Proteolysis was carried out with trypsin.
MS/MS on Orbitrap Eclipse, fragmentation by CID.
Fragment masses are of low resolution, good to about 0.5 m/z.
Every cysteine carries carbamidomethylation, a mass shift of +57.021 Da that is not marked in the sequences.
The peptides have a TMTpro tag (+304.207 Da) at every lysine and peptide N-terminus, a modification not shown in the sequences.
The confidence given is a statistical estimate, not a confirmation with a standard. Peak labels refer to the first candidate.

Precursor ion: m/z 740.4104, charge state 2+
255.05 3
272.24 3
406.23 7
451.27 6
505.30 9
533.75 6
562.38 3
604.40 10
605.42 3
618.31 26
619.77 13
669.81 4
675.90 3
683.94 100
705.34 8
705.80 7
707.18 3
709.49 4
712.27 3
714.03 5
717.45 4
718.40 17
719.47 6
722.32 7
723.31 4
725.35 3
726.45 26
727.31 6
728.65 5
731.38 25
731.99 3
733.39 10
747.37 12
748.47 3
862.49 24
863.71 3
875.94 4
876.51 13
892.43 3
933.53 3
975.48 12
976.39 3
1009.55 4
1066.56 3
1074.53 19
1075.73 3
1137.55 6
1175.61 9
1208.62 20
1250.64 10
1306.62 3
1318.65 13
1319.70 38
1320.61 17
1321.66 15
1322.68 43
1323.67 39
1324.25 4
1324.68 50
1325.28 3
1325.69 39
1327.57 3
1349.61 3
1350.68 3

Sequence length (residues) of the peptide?
The peptide is 11 residues long.

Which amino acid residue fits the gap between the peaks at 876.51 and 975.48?
The two peaks differ by 98.97; this matches valine (V), residue mass 99.07.

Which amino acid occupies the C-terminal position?
Arginine (R).

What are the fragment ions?
- y6, 618.31
- prec-H2O++, 731.38
- b5, 862.49
- b9, 1208.62
- y10, 1074.53
- y8, 876.51
- y9, 975.48
- y7, 747.37
- b3, 604.40
- b4, 733.39
- b2, 505.30
- a4, 705.34
- b1, 406.23
- b8, 1137.55
- b6, 1009.55
- y2-NH3, 255.05
- b7, 1066.56
- y7 isotope, 748.47
- y2, 272.24
- y9 isotope, 976.39
- b3 isotope, 605.42

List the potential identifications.
  TVVEEFGAAPR: 99%

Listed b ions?
b1, b2, b3, b4, b5, b6, b7, b8 and b9.

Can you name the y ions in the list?
y2, y6, y7, y8, y9 and y10.